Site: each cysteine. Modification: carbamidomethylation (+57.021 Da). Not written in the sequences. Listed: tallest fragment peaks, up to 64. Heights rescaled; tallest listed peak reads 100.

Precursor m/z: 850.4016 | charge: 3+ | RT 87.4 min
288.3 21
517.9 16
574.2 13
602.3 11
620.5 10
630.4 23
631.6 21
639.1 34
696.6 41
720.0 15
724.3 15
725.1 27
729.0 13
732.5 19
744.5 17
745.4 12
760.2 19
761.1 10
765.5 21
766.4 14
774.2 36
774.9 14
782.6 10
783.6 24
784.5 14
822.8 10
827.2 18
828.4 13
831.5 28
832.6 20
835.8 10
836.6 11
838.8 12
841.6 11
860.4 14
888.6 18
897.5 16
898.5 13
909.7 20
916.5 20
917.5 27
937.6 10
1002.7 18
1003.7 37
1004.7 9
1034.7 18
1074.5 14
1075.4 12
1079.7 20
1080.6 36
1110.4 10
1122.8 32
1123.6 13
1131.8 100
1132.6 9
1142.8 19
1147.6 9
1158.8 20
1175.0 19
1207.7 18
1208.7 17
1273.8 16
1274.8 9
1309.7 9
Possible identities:
  SYDRPYDHLEN[+0.9840]GVNGVTVEDIR, 0.80
  SYDRPYDHLENGVN[+0.9840]GVTVEDIR, 0.20
Positional isomers that this scan does not fully resolve.
Organism: Staphylococcus aureus | Measured neutral mass: 2548.183 Da
Annotation (best match):
288.3 → y2
517.9 → b8++
602.3 → b5-NH3
639.1 → b10++
696.6 → b11++
725.1 → b12++
732.5 → y6
765.5 → b13-H2O++ or b6-NH3
774.2 → b13++
782.6 → b6
827.2 → y15++
831.5 → y7
888.6 → y8
897.5 → b7
909.7 → b16++
1002.7 → y9
1034.7 → b8
1122.8 → b20-H2O++
1131.8 → b20++
1147.6 → b9
1273.8 → y12
1274.8 → y12 isotope

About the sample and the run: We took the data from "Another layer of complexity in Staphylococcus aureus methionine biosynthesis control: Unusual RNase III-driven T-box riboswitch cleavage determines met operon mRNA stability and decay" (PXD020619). Species of origin: Staphylococcus aureus subsp. aureus str. Newman. Digest: trypsin. The experiment used CID for fragmentation. Fragment tolerance: 0.5 m/z.